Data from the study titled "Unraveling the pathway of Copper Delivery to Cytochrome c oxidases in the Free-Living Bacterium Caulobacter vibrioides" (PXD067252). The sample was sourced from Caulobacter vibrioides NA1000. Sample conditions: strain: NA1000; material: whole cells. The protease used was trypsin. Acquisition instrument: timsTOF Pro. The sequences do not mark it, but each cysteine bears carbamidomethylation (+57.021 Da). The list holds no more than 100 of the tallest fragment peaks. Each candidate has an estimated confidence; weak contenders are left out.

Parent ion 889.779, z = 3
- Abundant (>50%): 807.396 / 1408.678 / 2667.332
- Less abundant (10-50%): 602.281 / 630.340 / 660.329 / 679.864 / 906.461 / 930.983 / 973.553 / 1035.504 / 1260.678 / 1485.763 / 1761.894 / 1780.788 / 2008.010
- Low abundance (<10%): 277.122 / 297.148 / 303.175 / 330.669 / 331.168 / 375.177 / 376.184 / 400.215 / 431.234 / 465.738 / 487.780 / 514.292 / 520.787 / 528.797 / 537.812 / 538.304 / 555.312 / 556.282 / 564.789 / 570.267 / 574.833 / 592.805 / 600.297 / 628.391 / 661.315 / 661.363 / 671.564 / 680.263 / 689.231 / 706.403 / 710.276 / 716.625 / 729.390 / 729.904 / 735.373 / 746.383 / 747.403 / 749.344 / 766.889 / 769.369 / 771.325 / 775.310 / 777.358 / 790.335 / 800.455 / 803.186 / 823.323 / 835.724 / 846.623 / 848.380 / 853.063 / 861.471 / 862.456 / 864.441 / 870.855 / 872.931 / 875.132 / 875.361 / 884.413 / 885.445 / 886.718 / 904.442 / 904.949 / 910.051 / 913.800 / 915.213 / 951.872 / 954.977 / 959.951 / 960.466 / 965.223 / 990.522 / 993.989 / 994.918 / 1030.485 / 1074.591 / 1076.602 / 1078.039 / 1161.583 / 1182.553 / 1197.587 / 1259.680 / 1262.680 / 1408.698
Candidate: KGQSLFAQLTGQPEFEVFPESATR
How sure: 90%
Alternatives: none in contention
Modified residues: none; Chemical formula: C120H183N31O38; Explained intensity: 60%; Bonds covered: 11 of 23; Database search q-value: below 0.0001; Protein: Beta-lactamase family protein (CCNA_03603, A0A0H3CDJ1); Protein positions: 514-537; Observed mass: 2666.315 Da; Residues the ladder does not order: K1-L5, A7-Q8, G11-Q12, P13-E14, P19-R24
Peak assignments: y12+ (1408.678), p+ (2667.332), y7+ (807.396), y6+ (660.329), b17++ (930.983), b18+ (2008.010), y9+ (1035.504), b12++ (630.340), internal PEFEV (602.281), b9+ (973.553), b14+ (1485.763), y8+ (906.461), b16+ (1761.894), b12+ iso1 (1260.678), b12+ (1259.680), b6+ (661.363), y16++ iso1 (904.949), y6++ (330.669), b16-NH3++ (872.931), internal PEFEVF (749.344), internal QLTG (400.215), y17-NH3++ (959.951), b10-H2O++ (528.797), b5+ (514.292), y16++ (904.442), internal FEV (376.184), b10+ (1074.591)